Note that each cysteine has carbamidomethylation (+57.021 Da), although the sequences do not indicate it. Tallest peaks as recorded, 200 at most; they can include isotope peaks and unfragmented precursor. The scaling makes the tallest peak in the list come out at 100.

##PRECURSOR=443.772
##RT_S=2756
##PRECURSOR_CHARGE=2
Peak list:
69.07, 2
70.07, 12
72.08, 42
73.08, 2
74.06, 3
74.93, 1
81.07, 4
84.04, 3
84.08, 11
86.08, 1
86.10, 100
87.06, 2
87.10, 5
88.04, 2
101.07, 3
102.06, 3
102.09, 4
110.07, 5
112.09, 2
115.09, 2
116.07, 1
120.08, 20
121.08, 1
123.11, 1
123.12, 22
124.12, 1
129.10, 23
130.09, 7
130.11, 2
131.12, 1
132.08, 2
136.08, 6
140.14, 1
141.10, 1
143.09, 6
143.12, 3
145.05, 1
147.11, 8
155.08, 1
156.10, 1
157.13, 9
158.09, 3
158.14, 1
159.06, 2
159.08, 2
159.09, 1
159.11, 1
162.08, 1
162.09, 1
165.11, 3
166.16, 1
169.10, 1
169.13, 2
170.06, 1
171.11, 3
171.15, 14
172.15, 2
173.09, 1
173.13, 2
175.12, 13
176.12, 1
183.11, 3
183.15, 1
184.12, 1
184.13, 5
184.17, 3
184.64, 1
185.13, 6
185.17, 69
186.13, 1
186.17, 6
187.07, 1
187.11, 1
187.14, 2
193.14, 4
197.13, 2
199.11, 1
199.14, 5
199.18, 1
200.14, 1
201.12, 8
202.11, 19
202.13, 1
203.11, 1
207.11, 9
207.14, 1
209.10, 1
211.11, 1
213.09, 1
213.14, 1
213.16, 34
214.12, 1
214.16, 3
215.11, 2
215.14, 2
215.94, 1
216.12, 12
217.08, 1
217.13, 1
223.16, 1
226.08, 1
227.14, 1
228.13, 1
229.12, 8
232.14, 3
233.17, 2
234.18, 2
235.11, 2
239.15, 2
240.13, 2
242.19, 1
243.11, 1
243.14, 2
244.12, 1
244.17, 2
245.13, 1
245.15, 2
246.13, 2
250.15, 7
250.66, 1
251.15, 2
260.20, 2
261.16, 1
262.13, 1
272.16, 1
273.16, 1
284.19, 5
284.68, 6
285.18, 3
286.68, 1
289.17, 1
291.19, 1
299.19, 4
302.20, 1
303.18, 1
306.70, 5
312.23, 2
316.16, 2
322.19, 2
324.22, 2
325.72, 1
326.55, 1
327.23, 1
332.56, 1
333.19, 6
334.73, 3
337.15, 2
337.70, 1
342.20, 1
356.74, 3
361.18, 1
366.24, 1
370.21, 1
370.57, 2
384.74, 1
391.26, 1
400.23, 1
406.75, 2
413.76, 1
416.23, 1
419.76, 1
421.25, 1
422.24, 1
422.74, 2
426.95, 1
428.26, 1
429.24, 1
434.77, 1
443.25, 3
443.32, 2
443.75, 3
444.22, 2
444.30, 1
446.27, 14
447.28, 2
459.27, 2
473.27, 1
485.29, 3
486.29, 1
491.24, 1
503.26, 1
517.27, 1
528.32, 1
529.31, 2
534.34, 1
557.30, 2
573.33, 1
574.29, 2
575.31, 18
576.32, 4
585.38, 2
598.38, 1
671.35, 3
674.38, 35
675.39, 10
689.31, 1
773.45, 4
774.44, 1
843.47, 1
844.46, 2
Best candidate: IVVELTGR (prob. 0.99)
Theoretical neutral mass: 885.5284 Da
Intensity explained: 53%
Cleavages seen: 7 of 7
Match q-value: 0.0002
Protein match: 40S ribosomal protein S15a (Esi_0051_0091, D7G3J4)
Protein's organism: Ectocarpus siliculosus
Neutral mass: 885.529 Da
Fragment matches:
175.12: y1 +R
232.14: y2 +G
333.19: y3 +T
446.27: y4 +L
575.31: y5 +E
674.38: y6 +V
337.70: y6^2
773.45: y7 +V
213.16: b2 +IV
312.23: b3 +V
158.09: y1-NH3
215.11: y2-NH3
316.16: y3-NH3
428.26: y4-H2O
429.24: y4-NH3
557.30: y5-H2O
185.17: a2
434.77: parent-H2O^2
159.08: internal-TG
171.15: internal-VV-CO
187.14: internal-LT-CO
197.13: internal-LT-H2O
199.14: internal-VV
201.12: internal-VE-CO
211.11: internal-VE-H2O
215.14: internal-LT
229.12: internal-VE
243.14: internal-EL
342.20: internal-VEL
443.25: internal-VELT
72.08: immonium V
74.06: immonium T
84.04: immonium E-H2O
86.10: immonium L/I
102.06: immonium E
112.09: immonium R-NH3
73.08: immonium V M+1
87.10: immonium L/I M+1
172.15: internal-VV-CO M+1
176.12: y1 M+1
186.17: a2 M+1
202.13: internal-VE-CO M+1
214.16: b2 M+1
447.28: y4 M+1
576.32: y5 M+1
675.39: y6 M+1

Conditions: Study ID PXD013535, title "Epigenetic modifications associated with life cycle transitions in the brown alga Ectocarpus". The analysed material came from Ectocarpus siliculosus. Protease used: trypsin. Instrument: Q Exactive HF-X; fragmentation: HCD.